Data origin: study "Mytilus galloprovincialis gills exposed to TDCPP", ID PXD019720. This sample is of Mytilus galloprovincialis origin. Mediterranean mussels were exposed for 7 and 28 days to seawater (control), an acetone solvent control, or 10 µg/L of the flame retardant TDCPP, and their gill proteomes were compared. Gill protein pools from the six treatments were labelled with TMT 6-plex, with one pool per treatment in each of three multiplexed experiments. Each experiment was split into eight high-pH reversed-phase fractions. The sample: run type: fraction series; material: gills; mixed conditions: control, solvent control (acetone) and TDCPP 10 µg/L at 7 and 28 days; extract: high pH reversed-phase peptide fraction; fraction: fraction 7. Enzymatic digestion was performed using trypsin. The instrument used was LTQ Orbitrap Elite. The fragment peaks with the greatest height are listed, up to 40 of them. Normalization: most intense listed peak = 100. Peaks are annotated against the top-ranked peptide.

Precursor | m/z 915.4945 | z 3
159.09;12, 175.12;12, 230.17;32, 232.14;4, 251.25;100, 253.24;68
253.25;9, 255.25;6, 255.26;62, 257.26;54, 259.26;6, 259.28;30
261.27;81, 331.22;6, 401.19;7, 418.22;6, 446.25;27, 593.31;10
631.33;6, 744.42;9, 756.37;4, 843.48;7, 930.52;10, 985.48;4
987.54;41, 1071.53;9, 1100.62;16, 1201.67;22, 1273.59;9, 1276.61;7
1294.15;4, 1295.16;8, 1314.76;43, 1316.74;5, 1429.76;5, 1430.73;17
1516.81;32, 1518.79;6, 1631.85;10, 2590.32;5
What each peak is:
y1	175.12
y2	232.14
y3	418.22
y5	631.33
y6	744.42
y7	843.48
y8	930.52
y9	987.54
y10	1100.62
y11	1201.67
y12	1314.76
y14	1516.81
y15	1631.85
b1	331.22
b2	446.25
b3	593.31
b4	756.37
b8	1430.73
y3-NH3	401.19
W immonium	159.09
tag ion	230.17
Top hit: [TMT6plex]-TDFYK[TMT6plex]DSDLTLGSVLNVWGR
P(correct): 0.99
Molecular formula: C119[13C]8H196N28[15N]2O37
Calculated mass: 2743.4587 Da
Precursor mass error: +1.1 ppm
Bonds covered: 17 of 19
Measured neutral mass: 2743.462 Da
Stretches of unproven order: S7-D8, N16-V17